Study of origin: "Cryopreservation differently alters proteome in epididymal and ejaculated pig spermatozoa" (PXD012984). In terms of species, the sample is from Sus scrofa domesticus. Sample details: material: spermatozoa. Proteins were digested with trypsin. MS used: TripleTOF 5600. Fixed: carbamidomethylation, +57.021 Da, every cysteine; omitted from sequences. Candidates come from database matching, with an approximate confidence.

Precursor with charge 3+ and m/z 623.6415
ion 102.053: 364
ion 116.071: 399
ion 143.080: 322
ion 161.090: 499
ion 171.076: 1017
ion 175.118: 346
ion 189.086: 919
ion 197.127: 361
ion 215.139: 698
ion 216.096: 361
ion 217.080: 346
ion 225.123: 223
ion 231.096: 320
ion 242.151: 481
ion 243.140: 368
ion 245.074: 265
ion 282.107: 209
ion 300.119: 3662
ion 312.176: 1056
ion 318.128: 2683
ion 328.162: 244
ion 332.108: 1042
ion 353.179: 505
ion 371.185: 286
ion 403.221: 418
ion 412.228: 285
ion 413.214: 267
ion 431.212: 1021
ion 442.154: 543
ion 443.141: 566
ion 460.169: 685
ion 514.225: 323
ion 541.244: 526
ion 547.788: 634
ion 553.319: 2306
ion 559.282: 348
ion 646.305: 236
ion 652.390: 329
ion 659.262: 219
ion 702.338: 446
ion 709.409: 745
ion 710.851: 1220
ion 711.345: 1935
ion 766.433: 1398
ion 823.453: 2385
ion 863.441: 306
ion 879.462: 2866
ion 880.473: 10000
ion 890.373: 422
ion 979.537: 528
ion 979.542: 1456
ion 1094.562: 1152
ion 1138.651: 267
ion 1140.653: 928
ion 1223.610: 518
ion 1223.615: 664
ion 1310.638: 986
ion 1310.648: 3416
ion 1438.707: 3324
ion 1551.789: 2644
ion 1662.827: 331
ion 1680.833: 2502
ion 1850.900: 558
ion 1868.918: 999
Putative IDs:
  STEIQSEDVGGGGVIQHR - 99%
Modifications: none
Precursor mass error: +0.1 ppm
Cleavages seen: 15 of 17
Neutral mass: 1867.903 Da
Order taken from the database: S1-T2, I15-Q16
Annotation: a2 = 161.090 | b2-H2O = 171.076 | y1 = 175.118 | b2 = 189.086 | internal QS = 216.096 | internal SE = 217.080 | internal TE = 231.096 | internal IQ = 242.151 | internal ED = 245.074 | b3-H2O = 300.119 | y2 = 312.176 | b3 = 318.128 | internal SED = 332.108 | y8++ = 412.228 | b4 = 431.212 | internal QSED = 460.169 | y11++ = 547.788 | y4 = 553.319 | b5 = 559.282 | b6 = 646.305 | y5 = 652.390 | y6 = 709.409 | y14-H2O++ = 710.851 | y14-NH3++ = 711.345 | y7 = 766.433 | y8 = 823.453 | y9-NH3 = 863.441 | y9 = 880.473 | b8 = 890.373 | y10 = 979.542 | y11 = 1094.562 | y12 = 1223.610 | y13 = 1310.648 | y14 = 1438.707 | y15 = 1551.789 | y16-H2O = 1662.827 | y16 = 1680.833 | p = 1868.918